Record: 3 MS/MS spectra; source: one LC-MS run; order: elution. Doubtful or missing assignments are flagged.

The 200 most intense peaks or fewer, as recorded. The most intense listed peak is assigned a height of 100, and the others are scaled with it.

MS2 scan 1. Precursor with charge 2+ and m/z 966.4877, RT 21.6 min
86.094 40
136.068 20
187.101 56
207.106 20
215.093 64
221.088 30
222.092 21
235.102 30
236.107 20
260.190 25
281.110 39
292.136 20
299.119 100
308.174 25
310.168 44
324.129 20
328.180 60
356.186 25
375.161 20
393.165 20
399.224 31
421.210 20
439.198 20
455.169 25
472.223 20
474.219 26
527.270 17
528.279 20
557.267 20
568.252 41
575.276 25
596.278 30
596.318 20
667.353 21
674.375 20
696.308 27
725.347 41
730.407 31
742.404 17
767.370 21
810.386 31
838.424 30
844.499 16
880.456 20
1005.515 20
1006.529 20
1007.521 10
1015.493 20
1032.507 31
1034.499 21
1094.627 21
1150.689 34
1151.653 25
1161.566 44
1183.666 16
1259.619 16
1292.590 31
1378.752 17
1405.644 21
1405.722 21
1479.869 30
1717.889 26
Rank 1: DVLAQLMEH[+57.0215]LETGQYK 75%
Fragment ions:
- imm L/I, 86.094
- a2, 187.101
- y2, 310.168
- b3, 328.180
- b4, 399.224
- y3-17, 421.210
- internal MEH[+57.0215], 455.169
- b5, 527.270
- internal LMEH[+57.0215], 568.252
- y5, 596.318
- y6, 725.347
- y12^2, 767.370
- y7, 838.424
- y8-17, 1015.493
- y8, 1032.507
- y9, 1161.566
- y10, 1292.590
- y11, 1405.644
- y14, 1717.889

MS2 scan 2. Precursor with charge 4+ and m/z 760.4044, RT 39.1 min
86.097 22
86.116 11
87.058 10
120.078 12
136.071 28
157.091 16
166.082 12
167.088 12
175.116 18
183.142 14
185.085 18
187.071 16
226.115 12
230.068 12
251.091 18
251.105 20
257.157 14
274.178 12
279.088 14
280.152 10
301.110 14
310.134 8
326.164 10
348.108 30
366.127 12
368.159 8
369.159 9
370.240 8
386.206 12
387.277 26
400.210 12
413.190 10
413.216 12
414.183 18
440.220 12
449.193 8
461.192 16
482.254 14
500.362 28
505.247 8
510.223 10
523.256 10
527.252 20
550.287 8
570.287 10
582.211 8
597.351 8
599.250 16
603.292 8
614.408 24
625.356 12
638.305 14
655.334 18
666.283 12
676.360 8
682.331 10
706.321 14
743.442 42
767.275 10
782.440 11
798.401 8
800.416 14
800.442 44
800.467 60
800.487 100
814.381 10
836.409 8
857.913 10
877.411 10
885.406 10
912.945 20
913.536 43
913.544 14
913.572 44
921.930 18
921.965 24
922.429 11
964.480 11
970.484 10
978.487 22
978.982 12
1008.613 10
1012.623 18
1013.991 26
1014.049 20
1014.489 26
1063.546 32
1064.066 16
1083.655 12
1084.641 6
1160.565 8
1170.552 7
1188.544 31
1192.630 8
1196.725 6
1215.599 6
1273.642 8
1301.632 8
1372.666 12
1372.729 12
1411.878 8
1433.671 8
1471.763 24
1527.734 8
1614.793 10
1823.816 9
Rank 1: SPLDNKPFEEYLH[+57.0215]SQIAVIGENILVR 45%; alternatively SPLDNKPFE[+57.0215]EYLHSQIAVIGENILVR 10%; alternatively SPLDNKPFEE[+57.0215]YLHSQIAVIGENILVR 10%
The site of the modification is ambiguous.
Fragment ions, assuming the first:
- imm L/I, 86.097
- imm N, 87.058
- imm F, 120.078
- b2-18, 167.088
- y1, 175.116
- y2-17, 257.157
- y2, 274.178
- y3-17, 370.240
- y3, 387.277
- b4, 413.216
- internal PLDN, 440.220
- y4, 500.362
- b5-17, 510.223
- b5, 527.252
- b10-18^2, 570.287
- y5-17, 597.351
- y5, 614.408
- b6-17, 638.305
- b6, 655.334
- internal PFEEY, 666.283
- b17^3, 676.360
- y6, 743.442
- y7-18, 782.440
- y7, 800.467
- b13^2, 814.381
- b14^2, 857.913
- b15-18^2, 912.945
- y8, 913.544
- b15^2, 921.930
- b15^2+i, 922.429
- b16^2, 978.487
- b16^2+i, 978.982
- y9, 1012.623
- b17^2, 1013.991
- b17^2+i, 1014.489
- b18^2, 1063.546
- y10, 1083.655
- y10+i, 1084.641
- y20^2, 1192.630
- y11, 1196.725
- y13, 1411.878
- b12, 1433.671

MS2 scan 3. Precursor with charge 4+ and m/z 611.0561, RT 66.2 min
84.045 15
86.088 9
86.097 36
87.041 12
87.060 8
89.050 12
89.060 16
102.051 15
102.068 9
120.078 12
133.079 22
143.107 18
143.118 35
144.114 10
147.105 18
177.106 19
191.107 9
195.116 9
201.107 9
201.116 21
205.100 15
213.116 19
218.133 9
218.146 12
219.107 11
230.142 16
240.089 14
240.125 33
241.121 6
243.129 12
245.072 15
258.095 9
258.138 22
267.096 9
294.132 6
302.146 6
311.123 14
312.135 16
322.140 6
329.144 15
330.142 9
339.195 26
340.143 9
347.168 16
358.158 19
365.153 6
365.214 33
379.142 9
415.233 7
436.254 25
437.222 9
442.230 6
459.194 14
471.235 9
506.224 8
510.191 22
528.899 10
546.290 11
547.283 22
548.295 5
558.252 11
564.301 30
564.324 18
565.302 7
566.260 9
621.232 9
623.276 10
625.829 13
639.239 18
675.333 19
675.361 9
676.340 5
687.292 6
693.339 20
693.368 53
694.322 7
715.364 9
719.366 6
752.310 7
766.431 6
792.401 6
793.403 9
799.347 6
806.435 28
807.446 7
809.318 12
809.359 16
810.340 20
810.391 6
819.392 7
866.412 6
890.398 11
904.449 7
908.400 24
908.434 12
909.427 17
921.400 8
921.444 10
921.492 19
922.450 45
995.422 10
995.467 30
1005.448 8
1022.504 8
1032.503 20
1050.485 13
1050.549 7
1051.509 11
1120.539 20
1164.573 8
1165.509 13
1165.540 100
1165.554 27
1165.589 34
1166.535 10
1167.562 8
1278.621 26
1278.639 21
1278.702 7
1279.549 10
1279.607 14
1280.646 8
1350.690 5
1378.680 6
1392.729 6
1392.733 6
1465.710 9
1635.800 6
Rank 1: [+57.0215]-LSVGIEHEQDLLEDLEQAFAK 70%
Fragment ions:
- imm E-18, 84.045
- imm L/I, 86.097
- imm E, 102.051
- imm F, 120.078
- a1, 143.118
- y2-17, 201.116
- y2, 218.146
- a2, 230.142
- b2-18, 240.125
- b2, 258.138
- internal EQA, 329.144
- b3-18, 339.195
- internal LED-18, 340.143
- y6^2, 347.168
- internal LED, 358.158
- y3, 365.214
- y4, 436.254
- internal LEQA, 442.230
- internal DLLE, 471.235
- internal HEQD, 510.191
- y5-17, 547.283
- y5-17+i, 548.295
- y5, 564.324
- y6-18, 675.333
- y6-18+i, 676.340
- y6, 693.368
- b7, 793.403
- y7, 806.435
- y7+i, 807.446
- b14-18^2, 809.359
- b15-17^2, 866.412
- b8-18, 904.449
- y8, 921.444
- b8, 922.450
- y17-18^2, 1005.448
- a9, 1022.504
- b9-18, 1032.503
- b9, 1050.485
- b10, 1165.554
- b11, 1278.639
- b14, 1635.800

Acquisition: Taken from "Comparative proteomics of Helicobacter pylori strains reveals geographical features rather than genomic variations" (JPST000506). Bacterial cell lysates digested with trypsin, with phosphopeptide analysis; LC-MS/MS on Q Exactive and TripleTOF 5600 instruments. Experimental condition: organism: Helicobacter pylori. Enzyme: trypsin.